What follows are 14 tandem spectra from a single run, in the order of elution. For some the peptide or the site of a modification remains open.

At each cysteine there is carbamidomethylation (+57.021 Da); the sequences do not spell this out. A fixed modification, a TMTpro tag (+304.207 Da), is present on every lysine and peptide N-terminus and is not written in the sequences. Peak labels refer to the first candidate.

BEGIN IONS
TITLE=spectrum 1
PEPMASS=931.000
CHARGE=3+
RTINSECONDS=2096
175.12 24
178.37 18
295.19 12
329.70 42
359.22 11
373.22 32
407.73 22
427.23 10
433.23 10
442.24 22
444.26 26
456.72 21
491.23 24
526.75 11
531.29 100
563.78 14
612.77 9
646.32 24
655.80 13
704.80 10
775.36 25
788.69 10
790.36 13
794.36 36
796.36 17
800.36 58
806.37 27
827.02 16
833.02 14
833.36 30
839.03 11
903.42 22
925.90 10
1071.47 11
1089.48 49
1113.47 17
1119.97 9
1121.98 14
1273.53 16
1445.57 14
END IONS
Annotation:
  175.12 y1+
  295.19 b2++
  329.70 b3-H3PO4++
  373.22 b4-H3PO4++
  427.23 y4-NH3+
  444.26 y4+
  456.72 b5-H3PO4++
  531.29 y5+
  646.32 y6+
  775.36 y7+
  903.42 y8+
  1071.47 y10-H2O+
  1089.48 y10+
  1273.53 y12-H3PO4+
  1445.57 y14-H3PO4+
Rank 1: RQS[+79.9663]SS[+79.9663]S[+79.9663]AGDS[+79.9663]DGEQEDSPATR
Confidence in the match: high, 85%
Not ruled out: RQSS[+79.9663]S[+79.9663]S[+79.9663]AGDS[+79.9663]DGEQEDSPATR, very low, 5%; RQS[+79.9663]S[+79.9663]SS[+79.9663]AGDS[+79.9663]DGEQEDSPATR, very low, 5%
Positional isomers that this scan does not fully resolve.
Modifications: phosphorylation on S3, phosphorylation on S5, phosphorylation on S6 and phosphorylation on S10
Formula: C89[13C]7H160N30[15N]2O56P4
Source protein: N-alpha-acetyltransferase 38, NatC auxiliary subunit (Naa38, Q9D2U5)
Measured neutral mass: 2789.978 Da
Residues the ladder does not order: R1-Q2, S3-D11, G12-E13, P18-T20

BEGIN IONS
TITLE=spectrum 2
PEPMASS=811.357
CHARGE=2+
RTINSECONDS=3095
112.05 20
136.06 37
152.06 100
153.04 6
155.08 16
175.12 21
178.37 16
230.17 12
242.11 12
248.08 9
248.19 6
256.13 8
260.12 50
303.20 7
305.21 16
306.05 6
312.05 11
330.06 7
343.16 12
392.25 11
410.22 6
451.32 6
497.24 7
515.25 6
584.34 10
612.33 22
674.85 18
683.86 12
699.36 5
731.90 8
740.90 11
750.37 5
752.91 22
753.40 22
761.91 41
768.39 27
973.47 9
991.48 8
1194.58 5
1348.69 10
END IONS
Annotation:
  242.11 y3-H2O+
  256.13 internal PGT
  260.12 y3+
  305.21 tag ion
  343.16 y4-H2O+
  392.25 b1+
  497.24 y6-H2O+
  515.25 y6+
  584.34 a3+
  612.33 b3+
  699.36 b4+
  768.39 b5-H2O+
Rank 1: SGYSSPGS[+79.9663]PGTPGS
Confidence in the match: moderate, 65%
Not ruled out: SGYSS[+79.9663]PGSPGTPGS, very low, 20%
Positional isomers that this scan does not fully resolve.
Source protein: Microtubule-associated protein tau (Mapt, P10637)
Measured neutral mass: 1620.699 Da

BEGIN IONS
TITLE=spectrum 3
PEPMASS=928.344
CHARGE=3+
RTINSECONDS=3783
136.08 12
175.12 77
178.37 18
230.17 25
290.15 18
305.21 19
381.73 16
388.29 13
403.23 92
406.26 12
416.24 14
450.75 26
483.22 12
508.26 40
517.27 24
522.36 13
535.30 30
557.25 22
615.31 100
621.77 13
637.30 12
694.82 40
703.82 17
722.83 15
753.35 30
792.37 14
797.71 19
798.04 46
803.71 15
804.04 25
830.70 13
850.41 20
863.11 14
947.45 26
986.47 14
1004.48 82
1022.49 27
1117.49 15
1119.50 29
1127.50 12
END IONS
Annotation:
  175.12 y1+
  290.15 y2+
  305.21 tag ion
  381.73 b4++
  403.23 y3+
  406.26 b1+
  416.24 b5-H3PO4++
  535.30 b2+
  557.25 b7-H3PO4++
  615.31 y5+
  621.77 b8-H3PO4++
Rank 1: TEARS[+79.9663]S[+79.9663]DEENGPPS[+79.9663]S[+79.9663]PDLDR
Confidence in the match: high, 95%
Modifications: phosphorylation on S5, phosphorylation on S6, phosphorylation on S14 and phosphorylation on S15
Formula: C93[13C]7H164N28[15N]2O54P4
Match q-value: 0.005
Source protein: Proline-rich AKT1 substrate 1 (Akt1s1, Q9D1F4)
Measured neutral mass: 2782.010 Da
Residues the ladder does not order: A3-R4, S5-S15, P16-D17

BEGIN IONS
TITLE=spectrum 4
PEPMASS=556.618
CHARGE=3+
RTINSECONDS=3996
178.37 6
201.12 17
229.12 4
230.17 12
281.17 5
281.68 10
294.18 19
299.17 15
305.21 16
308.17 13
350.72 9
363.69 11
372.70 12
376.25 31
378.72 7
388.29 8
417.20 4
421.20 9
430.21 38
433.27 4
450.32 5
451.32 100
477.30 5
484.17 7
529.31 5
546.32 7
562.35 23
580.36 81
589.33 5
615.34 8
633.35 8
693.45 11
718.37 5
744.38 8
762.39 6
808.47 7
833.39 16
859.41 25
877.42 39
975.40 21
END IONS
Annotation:
  201.12 internal DL-CO
  229.12 internal DL
  281.68 y2-H2O++
  305.21 tag ion
  376.25 b1+
  451.32 y1+
  477.30 b2+
  546.32 b3-H3PO4+
  562.35 y2-H2O+
  580.36 y2+
  633.35 b4-H3PO4+
  693.45 y3+
  762.39 b5-H3PO4+
  808.47 y4+
  877.42 b6-H3PO4+
  975.40 b6+
Rank 1: ATS[+79.9663]SEDLEK
Confidence in the match: moderate, 70%
Not ruled out: ATSS[+79.9663]EDLEK, very low, 25%
Positional isomers that this scan does not fully resolve.
Source protein: Galanin peptides (Gal, P47212)
Measured neutral mass: 1666.832 Da

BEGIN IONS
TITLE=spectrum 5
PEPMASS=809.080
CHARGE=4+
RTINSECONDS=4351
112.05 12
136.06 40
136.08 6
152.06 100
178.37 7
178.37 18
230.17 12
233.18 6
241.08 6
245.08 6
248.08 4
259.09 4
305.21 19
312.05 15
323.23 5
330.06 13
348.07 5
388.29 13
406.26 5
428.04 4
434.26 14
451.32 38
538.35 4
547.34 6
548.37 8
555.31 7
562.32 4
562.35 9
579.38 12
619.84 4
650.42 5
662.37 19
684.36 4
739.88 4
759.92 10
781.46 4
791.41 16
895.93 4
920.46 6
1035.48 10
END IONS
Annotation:
  305.21 tag ion
  406.26 a1+
  434.26 b1+
  451.32 y1+
  547.34 b2+
  562.32 y7++
  562.35 y2-NH3+
  579.38 y2+
  619.84 y8++
  650.42 y3+
  662.37 b3+
  684.36 y9++
  739.88 y10-H2O++
  791.41 b4+
  920.46 b5+
  1035.48 b6+
Rank 1: ELDEEDNS[+79.9663]S[+79.9663]S[+79.9663]SEEDRESTAQK
Confidence in the match: very low, 25%
Not ruled out: ELDEEDNS[+79.9663]S[+79.9663]SS[+79.9663]EEDRESTAQK, very low, 25%; ELDEEDNS[+79.9663]SS[+79.9663]S[+79.9663]EEDRESTAQK, very low, 20%; ELDEEDNSS[+79.9663]S[+79.9663]S[+79.9663]EEDRESTAQK, very low, 20%
Positional isomers that this scan does not fully resolve.
Source protein: Formin-binding protein 4 (Fnbp4, Q6ZQ03)
Measured neutral mass: 3232.291 Da

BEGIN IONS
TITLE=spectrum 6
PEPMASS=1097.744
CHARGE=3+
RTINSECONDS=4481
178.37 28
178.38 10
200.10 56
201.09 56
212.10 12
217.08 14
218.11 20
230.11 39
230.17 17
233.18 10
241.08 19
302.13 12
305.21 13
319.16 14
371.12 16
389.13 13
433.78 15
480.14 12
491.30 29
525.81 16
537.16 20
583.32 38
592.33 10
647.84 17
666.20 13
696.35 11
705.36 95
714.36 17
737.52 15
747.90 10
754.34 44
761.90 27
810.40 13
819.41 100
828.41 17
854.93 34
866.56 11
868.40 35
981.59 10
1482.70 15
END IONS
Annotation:
  200.10 y2-H2O+
  201.09 y2-NH3+
  212.10 internal TQ-H2O
  217.08 internal DT
  218.11 y2+
  230.11 internal TQ
  302.13 y3-NH3+
  305.21 tag ion
  319.16 y3+
  389.13 internal DGDT
  433.78 b2++
  491.30 b3++
  525.81 b4-H3PO4++
  583.32 b5-H3PO4++
  647.84 b6-H3PO4++
  705.36 b7-H3PO4++
  737.52 b1+
  754.34 b7++
  761.90 b8-H3PO4++
  819.41 b9-H3PO4++
  854.93 b10-H3PO4++
  866.56 b2+
  868.40 b9++
  981.59 b3+
Rank 1: KEDS[+79.9663]DEDLDAES[+79.9663]DS[+79.9663]DGEDGDTQA
Confidence in the match: high, 85%
Modifications: phosphorylation on S4, phosphorylation on S12 and phosphorylation on S14
Formula: C108[13C]14H192N27[15N]4O68P3
Source protein: Uncharacterized protein C9orf85 homolog (Q9CQ90)
Measured neutral mass: 3290.210 Da
Residues the ladder does not order: S4-D7, L8-D9, A10-D20, Q22-A23

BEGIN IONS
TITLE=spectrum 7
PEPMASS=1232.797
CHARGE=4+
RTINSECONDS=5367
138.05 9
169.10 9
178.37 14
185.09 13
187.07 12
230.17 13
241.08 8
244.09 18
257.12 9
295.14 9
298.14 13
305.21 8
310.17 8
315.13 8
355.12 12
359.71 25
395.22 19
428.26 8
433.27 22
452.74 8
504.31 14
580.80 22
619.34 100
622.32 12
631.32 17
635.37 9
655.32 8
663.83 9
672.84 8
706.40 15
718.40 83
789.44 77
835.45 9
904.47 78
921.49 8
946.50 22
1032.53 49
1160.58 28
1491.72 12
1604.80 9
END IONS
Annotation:
  169.10 internal PA
  187.07 internal AD
  244.09 internal DQ
  257.12 internal QQ
  298.14 internal PAE
  305.21 tag ion
  315.13 internal ADQ
  433.27 b1+
  504.31 b2+
  619.34 b3+
  635.37 y3-H3PO4+
  706.40 y4-H3PO4+
  718.40 b4+
  789.44 b5+
  835.45 y5-H3PO4+
  904.47 b6+
  1032.53 b7+
  1160.58 b8+
  1491.72 b11+
  1604.80 b12+
Rank 1: QADVADQQTTELPAENGETENQS[+79.9663]PAS[+79.9663]EEEKEAKS[+79.9663]D
Confidence in the match: low, 50%
Not ruled out: QADVADQQTTELPAENGET[+79.9663]ENQS[+79.9663]PASEEEKEAKS[+79.9663]D, very low, 20%; QADVADQQTTELPAENGET[+79.9663]ENQSPAS[+79.9663]EEEKEAKS[+79.9663]D, very low, 5%
Positional isomers that this scan does not fully resolve.
Measured neutral mass: 4927.159 Da

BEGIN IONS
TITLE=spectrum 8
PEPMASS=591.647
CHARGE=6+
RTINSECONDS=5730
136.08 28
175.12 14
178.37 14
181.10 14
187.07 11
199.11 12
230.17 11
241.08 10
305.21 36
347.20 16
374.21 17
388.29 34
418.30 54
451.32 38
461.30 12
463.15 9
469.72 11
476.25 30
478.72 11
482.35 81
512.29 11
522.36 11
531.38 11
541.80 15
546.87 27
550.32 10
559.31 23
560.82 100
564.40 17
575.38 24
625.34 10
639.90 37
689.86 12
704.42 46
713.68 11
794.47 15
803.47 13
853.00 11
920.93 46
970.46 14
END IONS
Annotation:
  136.08 immonium Y
  175.12 y1+
  181.10 internal PT-H2O
  187.07 internal EG
  199.11 internal PT
  305.21 tag ion
  347.20 y3+
  374.21 y7+++
  418.30 b1+
  463.15 internal YS[-18.0106]DD
  476.25 y4+
  482.35 b3++
  512.29 y6++
  531.38 b2+
  546.87 b4++
  560.82 y7++
  575.38 b5++
  625.34 y8++
  639.90 b6++
  689.86 y9++
  704.42 b7++
  794.47 b9-H2O++
  803.47 b9++
  853.00 b10++
  920.93 y13++
  970.46 y14++
Rank 1: LLKEGEEPTVYS[-18.0106]DDEEPKDETAR
Confidence in the match: moderate, 75%
Not ruled out: LLKEGEEPTVYSD[-18.0106]DEEPKDETAR, very low, 5%; LLKEGEEPTVYSDD[-18.0106]EEPKDETAR, very low, 5%
Positional isomers that this scan does not fully resolve.
Source protein: Membrane-associated progesterone receptor component 1 (Pgrmc1, O55022)
Measured neutral mass: 3543.838 Da

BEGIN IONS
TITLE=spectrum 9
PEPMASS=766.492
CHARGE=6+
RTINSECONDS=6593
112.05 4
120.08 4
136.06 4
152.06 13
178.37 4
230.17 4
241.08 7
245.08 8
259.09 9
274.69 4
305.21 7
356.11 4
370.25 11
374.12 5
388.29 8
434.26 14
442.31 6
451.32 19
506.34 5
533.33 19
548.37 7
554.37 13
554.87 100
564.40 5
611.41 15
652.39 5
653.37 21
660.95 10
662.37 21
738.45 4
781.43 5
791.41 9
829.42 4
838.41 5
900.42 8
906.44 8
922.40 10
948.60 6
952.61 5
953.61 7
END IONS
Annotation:
  241.08 internal EE-H2O
  245.08 internal ED
  259.09 internal EE
  305.21 tag ion
  356.11 internal EED-H2O
  370.25 y4+++
  374.12 internal EED
  434.26 b1+
  442.31 y2++
  451.32 y1+
  506.34 y3++
  533.33 b2+
  554.87 y4++
  611.41 y5++
  660.95 y6++
  662.37 b3+
  791.41 b4+
  906.44 b5+
Rank 1: EVEEDS[+79.9663]EDEEMS[+79.9663]EDEDDS[+79.9663]SGEEEVVIPQKK
Confidence in the match: very low, 25%
Not ruled out: EVEEDS[+79.9663]EDEEMSEDEDDS[+79.9663]S[+79.9663]GEEEVVIPQKK, very low, 25%; EVEEDS[+79.9663]EDEEMS[+79.9663]EDEDDSS[+79.9663]GEEEVVIPQKK, very low, 25%; EVEEDSEDEEMS[+79.9663]EDEDDS[+79.9663]S[+79.9663]GEEEVVIPQKK, very low, 10%
Positional isomers that this scan does not fully resolve.
Source protein: Nucleolin (Ncl, P09405)
Measured neutral mass: 4592.908 Da

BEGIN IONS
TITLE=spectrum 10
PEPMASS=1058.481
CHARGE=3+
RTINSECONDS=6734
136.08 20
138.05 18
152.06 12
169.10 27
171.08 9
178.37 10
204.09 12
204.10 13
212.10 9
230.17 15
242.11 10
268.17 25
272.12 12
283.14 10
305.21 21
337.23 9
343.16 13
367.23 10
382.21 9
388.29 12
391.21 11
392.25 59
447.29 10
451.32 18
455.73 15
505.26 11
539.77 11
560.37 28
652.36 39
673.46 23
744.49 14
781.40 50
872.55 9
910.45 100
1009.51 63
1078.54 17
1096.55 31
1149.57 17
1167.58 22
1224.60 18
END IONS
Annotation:
  136.08 immonium Y
  169.10 internal PA
  204.10 y2+
  212.10 internal NP
  268.17 internal PAV
  283.14 internal NPA
  305.21 tag ion
  367.23 internal PAVV
  382.21 internal NPAV
  392.25 b1+
  652.36 b3+
  781.40 b4+
  910.45 b5+
  1009.51 b6+
  1078.54 b7-H2O+
  1096.55 b7+
  1149.57 b8-H2O+
  1167.58 b8+
  1224.60 b9+
Rank 1: SPYEEVSAGNGSSSLSYTNPAVVTTS[+79.9663]AN
Confidence in the match: very low, 20%
Not ruled out: SPYEEVSAGNGSSSLSYTNPAVVT[+79.9663]TSAN, very low, 20%; SPYEEVSAGNGSSSLSYTNPAVVTT[+79.9663]SAN, very low, 10%; SPYEEVSAGNGSSSLS[+79.9663]YTNPAVVTTSAN, very low, 10%
Positional isomers that this scan does not fully resolve.
Measured neutral mass: 3172.421 Da

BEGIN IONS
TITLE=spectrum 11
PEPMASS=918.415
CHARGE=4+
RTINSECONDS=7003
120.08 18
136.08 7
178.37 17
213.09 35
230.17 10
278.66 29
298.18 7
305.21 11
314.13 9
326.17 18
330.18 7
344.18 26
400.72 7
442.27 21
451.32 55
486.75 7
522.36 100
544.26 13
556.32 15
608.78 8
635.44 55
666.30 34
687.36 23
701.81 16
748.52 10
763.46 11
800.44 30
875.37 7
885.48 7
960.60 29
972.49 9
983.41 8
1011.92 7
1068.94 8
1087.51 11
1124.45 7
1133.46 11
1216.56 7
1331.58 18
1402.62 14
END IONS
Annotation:
  136.08 immonium Y
  213.09 internal PD
  278.66 b2++
  305.21 tag ion
  314.13 internal TPD
  326.17 internal PDI
  344.18 b3++
  400.72 b4++
  442.27 b1+
  451.32 y1+
  486.75 b6++
  522.36 y2+
  544.26 b7++
  556.32 b2+
  608.78 b8++
  635.44 y3+
  666.30 b9++
  687.36 b3+
  701.81 b10++
  748.52 y4+
  800.44 b4+
  875.37 b13-H3PO4++
  960.60 y6+
  972.49 b6+
  983.41 b15-H3PO4++
  1011.92 b16-H3PO4++
  1068.94 b17-H3PO4++
  1087.51 b7+
  1133.46 b18-H3PO4++
  1216.56 b8+
  1331.58 b9+
  1402.62 b10+
Rank 1: HNMIGDDEDAYS[+79.9663]DSEGNEVM[+15.9949]TPDILAK
Confidence in the match: high, 85%
Not ruled out: HNMIGDDEDAYSDS[+79.9663]EGNEVM[+15.9949]TPDILAK, very low, 10%
Positional isomers that this scan does not fully resolve.
Modifications: phosphorylation on S12 and oxidation on M20
Formula: C138[13C]14H239N34[15N]4O60PS2
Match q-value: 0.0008
Measured neutral mass: 3669.631 Da
Specificity: one end was not made by the enzyme
Residues the ladder does not order: G5-D6, Y11-T21, P22-D23

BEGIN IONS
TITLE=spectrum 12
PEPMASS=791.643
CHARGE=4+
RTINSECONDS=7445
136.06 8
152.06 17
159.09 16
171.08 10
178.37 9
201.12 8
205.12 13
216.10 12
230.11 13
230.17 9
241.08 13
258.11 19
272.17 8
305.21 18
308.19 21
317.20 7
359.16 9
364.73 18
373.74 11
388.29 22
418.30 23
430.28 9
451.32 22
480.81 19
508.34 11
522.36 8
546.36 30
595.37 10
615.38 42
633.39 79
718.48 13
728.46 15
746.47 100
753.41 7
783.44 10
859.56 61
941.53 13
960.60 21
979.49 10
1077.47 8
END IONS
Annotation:
  201.12 internal SL
  205.12 y2+
  216.10 internal QS
  230.11 internal TQ
  258.11 internal QE
  305.21 tag ion
  359.16 internal TQE
  418.30 b1+
  546.36 b2+
  615.38 b3-H2O+
  633.39 b3+
  718.48 a4+
  728.46 b4-H2O+
  746.47 b4+
  859.56 b5+
  960.60 b6+
Rank 1: LQSLLTSQENSSTTS[+79.9663]PARNSLTQEVS picked at isotope +1
Confidence in the match: very low, 35%
Not ruled out: LQSLLTSQENSSTTSPARNS[+79.9663]LTQEVS picked at isotope +1, very low, 20%; LQSLLTSQENSSTTSPARNSLT[+79.9663]QEVS picked at isotope +1, very low, 10%; LQSLLTSQENSS[+79.9663]TTSPARNSLTQEVS picked at isotope +1, very low, 5%
Positional isomers that this scan does not fully resolve.
Measured neutral mass: 3162.543 Da (M+1 peak)

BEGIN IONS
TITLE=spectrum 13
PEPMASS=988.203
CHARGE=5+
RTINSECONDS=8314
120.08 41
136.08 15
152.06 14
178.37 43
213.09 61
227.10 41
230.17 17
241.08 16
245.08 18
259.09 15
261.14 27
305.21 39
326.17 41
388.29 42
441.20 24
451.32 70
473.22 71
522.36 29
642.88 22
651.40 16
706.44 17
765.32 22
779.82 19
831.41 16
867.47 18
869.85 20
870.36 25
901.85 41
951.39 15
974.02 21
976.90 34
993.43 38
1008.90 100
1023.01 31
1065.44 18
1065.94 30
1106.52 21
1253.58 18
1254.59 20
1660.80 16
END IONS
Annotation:
  120.08 immonium F
  261.14 y2+
  305.21 tag ion
  326.17 internal DLP
  441.20 internal PEVD
  473.22 y4+
  779.82 b11++
  901.85 b13++
  951.39 b14++
  1008.90 b15++
  1065.44 b16++
  1065.94 b16++ isotope
Rank 1: FSEM[+15.9949]MDHMGGDEDVDLPEVDGADDDSQDS[+79.9663]DDEKMPDLE picked at isotope +2
Confidence in the match: very low, 25%
Not ruled out: FSEM[+15.9949]MDHMGGDEDVDLPEVDGADDDS[+79.9663]QDSDDEKMPDLE picked at isotope +2, very low, 20%; FSEMM[+15.9949]DHMGGDEDVDLPEVDGADDDS[+79.9663]QDSDDEKMPDLE picked at isotope +2, very low, 15%
Positional isomers that this scan does not fully resolve.
Measured neutral mass: 4935.979 Da (M+2 peak)

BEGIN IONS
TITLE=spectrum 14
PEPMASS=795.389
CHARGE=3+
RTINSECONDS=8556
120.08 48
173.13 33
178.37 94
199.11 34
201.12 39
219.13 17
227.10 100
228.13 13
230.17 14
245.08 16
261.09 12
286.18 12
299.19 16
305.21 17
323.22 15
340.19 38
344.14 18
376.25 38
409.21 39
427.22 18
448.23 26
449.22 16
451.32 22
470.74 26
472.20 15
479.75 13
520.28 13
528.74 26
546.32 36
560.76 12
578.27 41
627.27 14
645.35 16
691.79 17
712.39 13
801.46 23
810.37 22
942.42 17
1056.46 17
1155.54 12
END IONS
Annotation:
  201.12 y2-H2O+
  219.13 y2+
  305.21 tag ion
  340.19 internal IPE
  344.14 internal VDE
  376.25 b1+
  427.22 internal PEIS
  472.20 internal DEVQ
  546.32 b3-H3PO4+
  627.27 internal PSNNVD
  645.35 y6+
  810.37 b5-H2O+
  942.42 b6+
  1056.46 b7+
  1155.54 b8+
Rank 1: ATS[+79.9663]PSNNVDEVQIPEISLS
Confidence in the match: high, 85%
Not ruled out: AT[+79.9663]SPSNNVDEVQIPEISLS, very low, 5%
Positional isomers that this scan does not fully resolve.
Modifications: phosphorylation on S3
Formula: C92[13C]7H164N23[15N]2O40P
Source protein: Lysine-rich nucleolar protein 1 (Knop1, Q9Z2Q2)
Measured neutral mass: 2383.145 Da
Specificity: one end was not made by the enzyme
Residues the ladder does not order: T2-N6, D9-I13, P14-S17, L18-S19

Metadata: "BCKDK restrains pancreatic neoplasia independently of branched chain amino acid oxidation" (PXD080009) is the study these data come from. Biological source: Mus musculus. Mouse pancreas tissue from a KRAS G12D PanIN model was analysed to study the role of BCKDK and BCKDH complex loss in pancreatic neoplasia. Phosphopeptides were enriched and quantified with TMT 16-plex labelling. Experimental condition: material: pancreas tissue; extract: phosphopeptide enrichment (Fe-NTA). Cleaved with trypsin. Fragmentation by HCD; spectra measured on Orbitrap Fusion Lumos.